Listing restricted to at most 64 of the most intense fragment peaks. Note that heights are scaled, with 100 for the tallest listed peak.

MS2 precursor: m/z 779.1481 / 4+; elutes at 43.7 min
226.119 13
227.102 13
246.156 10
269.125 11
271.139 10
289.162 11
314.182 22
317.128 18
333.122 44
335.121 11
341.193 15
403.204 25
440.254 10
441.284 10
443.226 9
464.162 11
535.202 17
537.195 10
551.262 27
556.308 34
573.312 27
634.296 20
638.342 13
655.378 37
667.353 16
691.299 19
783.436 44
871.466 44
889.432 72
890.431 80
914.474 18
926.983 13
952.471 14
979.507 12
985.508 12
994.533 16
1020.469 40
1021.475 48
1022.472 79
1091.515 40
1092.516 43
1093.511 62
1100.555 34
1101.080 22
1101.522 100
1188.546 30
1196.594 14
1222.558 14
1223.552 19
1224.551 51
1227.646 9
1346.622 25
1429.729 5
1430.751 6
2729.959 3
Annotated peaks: {"341.19": "y3 +HGK", "1429.73": "y13", "871.47": "y16(2+) +AQL", "443.23": "b4", "556.31": "b5 +L", "655.38": "b6 +V", "783.44": "b7 +Q", "914.47": "b8 +M", "985.51": "b9 +A", "926.98": "y17-17(2+)", "638.34": "b6-17"}
Shortlist:
#1 KENALVQMADGSQAQLAMSHLNGHKLHGK: 0.90
Monoisotopic mass: 3112.5659 Da
Precursor mass error: -0.8 ppm
Share of listed intensity explained: 17%
Protein: Polypyrimidine tract-binding protein 1 (Ptbp1, P17225)
Protein's organism: Mus musculus
Apparently also in the isolation window: M(ox)GQMAMGGAMGINNR (2+, m/z 777.84): y2 289.16, b3 333.12, y3 403.20, b4 464.16, b5 535.20, y5 573.31, y9 889.43, y10 1020.47, y11 1091.52

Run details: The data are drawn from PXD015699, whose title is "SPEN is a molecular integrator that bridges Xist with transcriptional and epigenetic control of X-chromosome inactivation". Source organism: Mus musculus. Sample details: material: nuclear extract; extract: GFP-trap immunoprecipitate. Proteolytic enzyme: trypsin. Fragmentation: HCD; instrument: Q Exactive HF-X.